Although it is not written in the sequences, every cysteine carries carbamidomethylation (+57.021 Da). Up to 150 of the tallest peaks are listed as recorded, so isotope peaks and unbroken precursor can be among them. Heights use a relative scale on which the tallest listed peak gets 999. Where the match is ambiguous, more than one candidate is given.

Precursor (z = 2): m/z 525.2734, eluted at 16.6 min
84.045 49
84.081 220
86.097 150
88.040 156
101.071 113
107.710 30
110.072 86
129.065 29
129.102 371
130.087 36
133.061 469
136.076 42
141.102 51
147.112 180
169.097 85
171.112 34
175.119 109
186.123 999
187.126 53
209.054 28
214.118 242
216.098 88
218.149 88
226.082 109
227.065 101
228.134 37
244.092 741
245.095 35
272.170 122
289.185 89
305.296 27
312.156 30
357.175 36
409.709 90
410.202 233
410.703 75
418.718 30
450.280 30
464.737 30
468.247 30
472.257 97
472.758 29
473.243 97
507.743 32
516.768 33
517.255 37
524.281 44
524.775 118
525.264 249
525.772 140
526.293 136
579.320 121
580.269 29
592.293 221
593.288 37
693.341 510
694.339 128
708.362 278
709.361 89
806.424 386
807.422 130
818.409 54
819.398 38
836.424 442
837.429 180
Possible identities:
- NVQEEFRK [99%]
Chemical formula: C45H72N14O15; Calculated monoisotopic mass: 1048.5302 Da; Precursor error: +2.0 ppm; Intensity explained: 43%; Cleavages seen: 6 of 7; Protein: Uncharacterized protein (A0A7M7GGG4); Protein's organism: Nasonia vitripennis
Identified fragments:
186.123 → a2
836.424 → y6
129.102 → y1-18
708.362 → y5
214.118 → b2
410.202 → y6-17^2+
84.081 → immonium K-17
837.429 → y6 isotope
147.112 → y1
579.320 → y4
101.071 → immonium Q
409.709 → y6-18^2+
709.361 → y5 isotope
410.703 → y6-17^2+ isotope
818.409 → y6-18
187.126 → a2 isotope
84.045 → immonium E-18
819.398 → y6-17
130.087 → y1-17
468.247 → y7^2+
450.280 → y3
418.718 → y6^2+
Probably mixed in: DQLTSSEAAK/2 at m/z 525.26, with y2 218.149, b2 244.092, y3 289.185, b3 357.175, y6 592.293, y7 693.341, y8 806.424

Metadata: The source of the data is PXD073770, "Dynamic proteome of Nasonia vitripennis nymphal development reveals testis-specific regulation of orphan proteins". Species of origin: Nasonia vitripennis. Digestion was done with trypsin. For these measurements the instrument was Q Exactive HF.